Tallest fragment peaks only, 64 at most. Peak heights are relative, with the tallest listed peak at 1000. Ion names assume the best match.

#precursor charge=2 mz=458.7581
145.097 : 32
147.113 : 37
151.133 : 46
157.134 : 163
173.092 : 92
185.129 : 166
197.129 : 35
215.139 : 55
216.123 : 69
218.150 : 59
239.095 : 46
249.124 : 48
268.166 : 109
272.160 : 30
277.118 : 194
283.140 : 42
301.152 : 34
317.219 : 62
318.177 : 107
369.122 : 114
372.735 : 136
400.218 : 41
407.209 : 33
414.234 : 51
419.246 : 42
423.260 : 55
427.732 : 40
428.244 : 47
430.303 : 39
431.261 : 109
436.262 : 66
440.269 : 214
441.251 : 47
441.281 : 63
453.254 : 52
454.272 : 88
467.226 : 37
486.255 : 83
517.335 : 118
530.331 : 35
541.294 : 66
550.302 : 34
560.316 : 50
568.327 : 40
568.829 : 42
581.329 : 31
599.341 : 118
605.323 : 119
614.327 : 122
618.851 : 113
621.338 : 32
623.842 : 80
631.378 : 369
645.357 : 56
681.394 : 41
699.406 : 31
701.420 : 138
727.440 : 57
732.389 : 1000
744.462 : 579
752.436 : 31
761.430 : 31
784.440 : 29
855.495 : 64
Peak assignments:
  147.113 y1
  318.177 y3
  431.261 y4
  530.331 y5
  645.357 y6
  732.389 y7
  185.129 b2
  272.160 b3
  486.255 b5
  599.341 b6
  301.152 y3-NH3
  414.234 y4-NH3
  581.329 b6-H2O
  157.134 a2
Best candidate: AISDVIGNK
Assignment confidence: 99%
Formula: C39H69N11O14; Intensity explained: 33%; Cleavages seen: 6 of 8; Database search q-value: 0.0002; Protein: REST corepressor 1 (RCOR1, Q9UKL0); Residues whose order the peaks leave open: A1-I2, G7-N8
Looks chimeric with: ATLNSIVAK (2+), giving b2 173.092, y2 218.150, y3 317.219, b4 400.218, y4 430.303, y5 517.335, y6 631.378, b7 699.406, y7 744.462

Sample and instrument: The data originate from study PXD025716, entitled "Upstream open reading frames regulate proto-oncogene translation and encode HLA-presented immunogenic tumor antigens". Sample: Homo sapiens. Conditions of this sample: material: CD34-enriched hematopoietic progenitor cells from mobilized blood; clinical group: benign (no hematological malignancy); extract: HLA class I peptides (W6/32 immunoaffinity); method: nano-LC-MS/MS, Orbitrap Fusion Lumos, CID, positive. Measurement was carried out with no protease digestion. Which fragmentation method? CID.